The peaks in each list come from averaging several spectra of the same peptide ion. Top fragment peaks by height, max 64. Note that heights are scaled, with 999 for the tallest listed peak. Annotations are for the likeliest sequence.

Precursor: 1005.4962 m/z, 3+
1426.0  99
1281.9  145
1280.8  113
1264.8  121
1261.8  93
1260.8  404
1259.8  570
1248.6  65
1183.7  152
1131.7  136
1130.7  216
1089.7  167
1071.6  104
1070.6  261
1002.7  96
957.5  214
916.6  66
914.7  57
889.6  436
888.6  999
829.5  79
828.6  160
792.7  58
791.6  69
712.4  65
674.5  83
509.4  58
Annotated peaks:
712.4  b6-NH3
791.6  y7
828.6  b7
829.5  b7 M+1
888.6  y8
889.6  y8 M+1
916.6  y17++
957.5  b8
1070.6  b9
1071.6  b9 M+1
1130.7  y10
1131.7  y10 M+1
1183.7  b10
1259.8  y11
Sequences that fit: {"QNHDAYVEIIEDGDGVEEIPALVYVAR": 0.90}
Molecular formula: C133H204N34O46 | Theoretical neutral mass: 3013.4669 Da | Bond coverage: 8 of 26 | Stretches of unproven order: Q1-V7, E11-V16, E18-I19, A21-R27

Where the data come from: The sample material stems from Zea mays. Fragment ions were generated by HCD. MS2 resolution: low (0.5 m/z tolerance).